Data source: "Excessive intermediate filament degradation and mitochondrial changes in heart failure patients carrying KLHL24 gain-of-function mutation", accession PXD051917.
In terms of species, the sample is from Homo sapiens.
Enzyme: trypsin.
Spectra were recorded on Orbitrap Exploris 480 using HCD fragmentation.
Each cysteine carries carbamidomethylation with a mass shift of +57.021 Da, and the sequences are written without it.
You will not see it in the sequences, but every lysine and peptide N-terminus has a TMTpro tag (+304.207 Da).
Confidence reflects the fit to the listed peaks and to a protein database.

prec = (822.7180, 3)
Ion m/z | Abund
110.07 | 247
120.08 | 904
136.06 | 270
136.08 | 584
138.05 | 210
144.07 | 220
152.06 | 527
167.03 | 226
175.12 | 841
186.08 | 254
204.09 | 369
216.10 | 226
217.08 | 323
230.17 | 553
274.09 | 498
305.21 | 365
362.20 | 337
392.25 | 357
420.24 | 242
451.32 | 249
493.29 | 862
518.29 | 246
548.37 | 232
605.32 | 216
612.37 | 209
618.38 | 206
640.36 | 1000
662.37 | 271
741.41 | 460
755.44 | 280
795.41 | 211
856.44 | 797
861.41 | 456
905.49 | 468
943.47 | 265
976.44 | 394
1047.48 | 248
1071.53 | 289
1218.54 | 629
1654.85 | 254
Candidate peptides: {"STFTDSQLGNADM[Oxidation]EMTLER": "65%", "STFTDSQLGNADMEM[Oxidation]TLER": "35%"}
Taxon: Homo sapiens
Neutral mass: 2465.132 Da
Annotation for the first candidate:
640.36  b3
120.08  imm F
493.29  b2
175.12  y1
856.44  b5
1218.54  y11-CH4SO
741.41  b4
861.41  y7-CH4SO
976.44  y8-CH4SO
305.21  tag ion
392.25  b1
1071.53  b7
943.47  b6
1047.48  y9-CH4SO
518.29  y4
612.37  a3